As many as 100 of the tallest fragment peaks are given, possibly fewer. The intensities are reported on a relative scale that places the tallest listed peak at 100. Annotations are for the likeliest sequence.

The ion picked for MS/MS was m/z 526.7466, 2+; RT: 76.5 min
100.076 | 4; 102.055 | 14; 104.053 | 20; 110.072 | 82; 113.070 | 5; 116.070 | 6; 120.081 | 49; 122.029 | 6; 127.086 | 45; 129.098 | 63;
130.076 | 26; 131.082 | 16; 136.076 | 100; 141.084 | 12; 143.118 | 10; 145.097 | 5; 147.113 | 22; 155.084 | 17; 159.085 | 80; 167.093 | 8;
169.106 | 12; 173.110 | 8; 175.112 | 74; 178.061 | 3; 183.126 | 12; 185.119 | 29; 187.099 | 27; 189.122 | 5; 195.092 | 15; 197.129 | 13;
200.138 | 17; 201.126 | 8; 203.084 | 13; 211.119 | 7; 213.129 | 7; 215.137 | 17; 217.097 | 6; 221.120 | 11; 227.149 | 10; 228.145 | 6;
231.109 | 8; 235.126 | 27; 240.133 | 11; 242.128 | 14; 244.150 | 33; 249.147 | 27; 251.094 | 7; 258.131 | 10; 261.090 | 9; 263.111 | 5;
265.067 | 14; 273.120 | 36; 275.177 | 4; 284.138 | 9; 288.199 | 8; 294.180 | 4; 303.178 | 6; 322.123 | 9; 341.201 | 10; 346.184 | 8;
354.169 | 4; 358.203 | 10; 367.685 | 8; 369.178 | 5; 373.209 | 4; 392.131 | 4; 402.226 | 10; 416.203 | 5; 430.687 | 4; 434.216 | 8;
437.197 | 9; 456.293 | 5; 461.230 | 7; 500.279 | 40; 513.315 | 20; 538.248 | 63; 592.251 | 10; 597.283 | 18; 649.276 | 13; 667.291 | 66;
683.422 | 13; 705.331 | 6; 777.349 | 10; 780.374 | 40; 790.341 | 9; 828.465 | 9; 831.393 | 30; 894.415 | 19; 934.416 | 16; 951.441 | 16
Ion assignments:
- 288.20: y2
- 437.20: y3
- 538.25: y4
- 667.29: y5
- 780.37: y6
- 894.42: y7
- 951.44: y8
- 273.12: b3
- 649.28: y5-H2O
- 934.42: y8-NH3
- 369.18: b4-NH3
- 131.08: a2
- 102.06: immonium E
ID: TGNLETC[Methylthio]LR
Confidence: near certain
PTMs: methylthio (MMTS) blocking on C7; Calculated monoisotopic mass: 1051.4791 Da; Mass error: -0.4 ppm; Explained intensity: 20%; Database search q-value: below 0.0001; Observed mass: 1051.479 Da; Residues whose order the peaks leave open: L8-R9

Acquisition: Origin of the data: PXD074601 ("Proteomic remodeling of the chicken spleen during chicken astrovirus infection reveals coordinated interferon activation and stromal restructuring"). Source species: Gallus gallus. Sample conditions: strain: specific-pathogen-free White Leghorn; material: spleen; time: 4 days post-infection. Protease for the digest: trypsin. The mass spectrometer used for acquisition was Q Exactive.